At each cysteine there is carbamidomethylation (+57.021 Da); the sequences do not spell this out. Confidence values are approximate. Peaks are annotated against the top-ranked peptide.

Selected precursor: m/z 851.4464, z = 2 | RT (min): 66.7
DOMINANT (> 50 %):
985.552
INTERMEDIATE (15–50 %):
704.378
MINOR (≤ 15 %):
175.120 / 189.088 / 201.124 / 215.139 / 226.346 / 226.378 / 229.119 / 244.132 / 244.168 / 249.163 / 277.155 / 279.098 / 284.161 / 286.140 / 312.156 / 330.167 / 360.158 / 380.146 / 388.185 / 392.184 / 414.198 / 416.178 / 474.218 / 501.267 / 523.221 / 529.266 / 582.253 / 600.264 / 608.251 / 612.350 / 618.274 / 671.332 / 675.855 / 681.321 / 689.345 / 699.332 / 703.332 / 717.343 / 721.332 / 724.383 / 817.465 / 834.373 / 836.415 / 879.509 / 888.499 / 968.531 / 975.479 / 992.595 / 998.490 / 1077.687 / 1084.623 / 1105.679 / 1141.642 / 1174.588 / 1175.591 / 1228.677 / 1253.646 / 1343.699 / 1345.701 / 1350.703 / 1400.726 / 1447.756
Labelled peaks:
- 175.120: y1 +R
- 704.378: y6
- 817.465: y7 +L
- 888.499: y8 +A
- 985.552: y9 +P
- 1084.623: y10 +V
- 1141.642: y11 +G
- 1228.677: y12 +S
- 1343.699: y13 +D
- 1400.726: y14 +G
- 189.088: b2 +ST
- 474.218: b5 +IGD
- 618.274: b7 +SG
- 717.343: b8 +V
- 968.531: y9-NH3
- 284.161: b3-H2O
- 600.264: b7-H2O
- 699.332: b8-H2O
- 689.345: a8
- 201.124: internal-SL
- 215.139: internal-TI
- 286.140: internal-IGD
Call: STIGDSGVPALPSLTMR - 0.99
Modifications: none | Molecular formula: C72H124N20O25S | Calculated monoisotopic mass: 1700.8767 Da | Precursor error: +0.9 ppm | Matched intensity: 60% | Protein's organism: Homo sapiens | Peptide ends: one end was not made by the enzyme

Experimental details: The sample was taken from Homo sapiens. Sample details: strain: MCF7; material: cells; extract: pan-14-3-3 immunoprecipitation. enzyme=trypsin. Fragmentation by HCD; spectra measured on Orbitrap Exploris 480.